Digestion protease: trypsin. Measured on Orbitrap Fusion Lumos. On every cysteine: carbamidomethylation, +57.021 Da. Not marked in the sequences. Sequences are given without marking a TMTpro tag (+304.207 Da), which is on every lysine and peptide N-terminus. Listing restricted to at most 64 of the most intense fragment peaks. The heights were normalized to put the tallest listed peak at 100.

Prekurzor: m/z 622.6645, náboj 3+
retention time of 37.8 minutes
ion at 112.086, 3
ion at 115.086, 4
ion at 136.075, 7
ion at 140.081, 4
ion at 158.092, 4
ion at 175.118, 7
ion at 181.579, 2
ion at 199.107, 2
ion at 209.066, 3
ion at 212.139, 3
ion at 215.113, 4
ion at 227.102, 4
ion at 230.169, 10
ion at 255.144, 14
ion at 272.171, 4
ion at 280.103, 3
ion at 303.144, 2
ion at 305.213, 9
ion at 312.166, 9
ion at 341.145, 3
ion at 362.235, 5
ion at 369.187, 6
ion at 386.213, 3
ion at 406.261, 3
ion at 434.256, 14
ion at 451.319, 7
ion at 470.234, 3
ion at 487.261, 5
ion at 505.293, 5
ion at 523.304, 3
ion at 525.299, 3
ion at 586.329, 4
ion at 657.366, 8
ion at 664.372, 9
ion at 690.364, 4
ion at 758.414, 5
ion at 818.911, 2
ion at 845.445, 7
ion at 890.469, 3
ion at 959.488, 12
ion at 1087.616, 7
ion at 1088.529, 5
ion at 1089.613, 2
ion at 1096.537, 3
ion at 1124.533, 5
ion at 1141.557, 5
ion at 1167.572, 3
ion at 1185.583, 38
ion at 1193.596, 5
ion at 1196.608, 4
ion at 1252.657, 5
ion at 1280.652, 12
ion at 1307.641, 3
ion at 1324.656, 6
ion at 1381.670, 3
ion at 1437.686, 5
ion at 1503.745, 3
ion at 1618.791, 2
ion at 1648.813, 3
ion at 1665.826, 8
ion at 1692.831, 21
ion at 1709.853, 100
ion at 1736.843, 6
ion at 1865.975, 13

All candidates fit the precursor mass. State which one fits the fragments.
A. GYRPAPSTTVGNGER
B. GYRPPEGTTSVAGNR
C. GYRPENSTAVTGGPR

C. Matches (b and y ions) = 5 for A, 5 for B and 15 for C.

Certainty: 0.99
Peak assignments: {"112.086": "immonium R-17", "136.075": "immonium Y", "158.092": "y(1)-17", "175.118": "y(1)", "255.144": "y(2)-17", "272.171": "y(2)", "305.213": "tag ion", "312.166": "y(3)-17", "341.145": "internal PEN", "362.235": "b(1)", "369.187": "y(4)-17", "386.213": "y(4)", "470.234": "y(5)-17", "487.261": "y(5)", "525.299": "b(2)", "586.329": "y(6)", "657.366": "y(7)", "664.372": "b(3)-17", "690.364": "b(10)(2+)", "758.414": "y(8)", "845.445": "y(9)", "890.469": "b(5)-17", "959.488": "y(10)", "1088.529": "y(11)", "1167.572": "y(12)-18", "1185.583": "y(12)", "1252.657": "a(9)", "1280.652": "b(9)", "1324.656": "y(13)-17", "1865.975": "precursor"}